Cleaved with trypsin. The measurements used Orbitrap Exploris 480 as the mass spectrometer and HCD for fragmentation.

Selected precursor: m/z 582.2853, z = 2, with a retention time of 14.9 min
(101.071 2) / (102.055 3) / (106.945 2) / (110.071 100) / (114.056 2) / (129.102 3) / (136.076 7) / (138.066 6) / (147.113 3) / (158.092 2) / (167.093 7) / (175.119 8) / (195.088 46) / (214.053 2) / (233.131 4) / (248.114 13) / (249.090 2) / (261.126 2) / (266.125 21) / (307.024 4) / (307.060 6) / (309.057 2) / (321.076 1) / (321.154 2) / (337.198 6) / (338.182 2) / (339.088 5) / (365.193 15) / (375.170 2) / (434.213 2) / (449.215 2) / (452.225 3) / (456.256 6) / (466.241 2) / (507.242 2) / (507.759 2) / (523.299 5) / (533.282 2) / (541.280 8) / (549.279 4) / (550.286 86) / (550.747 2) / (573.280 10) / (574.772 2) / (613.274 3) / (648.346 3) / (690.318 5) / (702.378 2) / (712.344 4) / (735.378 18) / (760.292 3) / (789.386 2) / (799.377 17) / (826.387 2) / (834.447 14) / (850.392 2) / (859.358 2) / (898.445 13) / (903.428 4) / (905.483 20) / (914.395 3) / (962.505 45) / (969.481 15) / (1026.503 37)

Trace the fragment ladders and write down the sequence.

A precursor at m/z 582.2853 with charge 2+ means a neutral mass of 1162.556 Da.

y series from the C-terminal end, starting value H2O + H+ (19.018):
y1 175.119: +156.101 = R
y2 338.182: +163.063 = Y
y3 466.241: +128.059 = Q
y4 613.274: +147.033 = M(+15.99)
y5 712.344: +99.070 = V
y6 799.377: +87.033 = S
y7 898.445: +99.068 = V
y8 969.481: +71.036 = A
y9 1026.503: +57.022 = G
Going from the last y ion to the whole peptide (MH+): 137.06 = H

The b ladder begins at 1.007 (a proton) and is read from the N-terminus:
b2 195.088: +194.081 = possibly G + H (order not shown)
b3 266.125: +71.037 = A
b4 365.193: +99.068 = V
b5 452.225: +87.032 = S
b ion 826.387: +374.162 = a gap (residues unknown)
Interval from the last b ion to the full peptide (MH+ less H2O): 319.17 = possibly R + Y (order not shown)

Calculated mass 1162.555 Da; matched peptide HGAVSVM[+15.9949]QYR.

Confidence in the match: 0.99
Peak identities: 101.071 [imm(Q)] | 110.071 [imm(H)] | 136.076 [imm(Y)] | 158.092 [y1-NH3] | 167.093 [a2] | 175.119 [y1] | 195.088 [b2] | 248.114 [b3-H2O] | 266.125 [b3] | 321.154 [y2-NH3] | 337.198 [a4] | 338.182 [y2] | 365.193 [b4] | 375.170 [int. VM[+15.9949]Q] | 434.213 [b5-H2O] | 449.215 [y3-NH3] | 452.225 [b5] | 466.241 [y3] | 533.282 [b6-H2O] | 549.279 [y4-CH4SO] | 550.286 [p-CH4SO^2] | 573.280 [p-H2O^2] | 613.274 [y4] | 648.346 [y5-CH4SO] | 712.344 [y5] | 735.378 [y6-CH4SO] | 799.377 [y6] | 826.387 [b8] | 834.447 [y7-CH4SO] | 898.445 [y7] | 905.483 [y8-CH4SO] | 962.505 [y9-CH4SO] | 969.481 [y8] | 1026.503 [y9]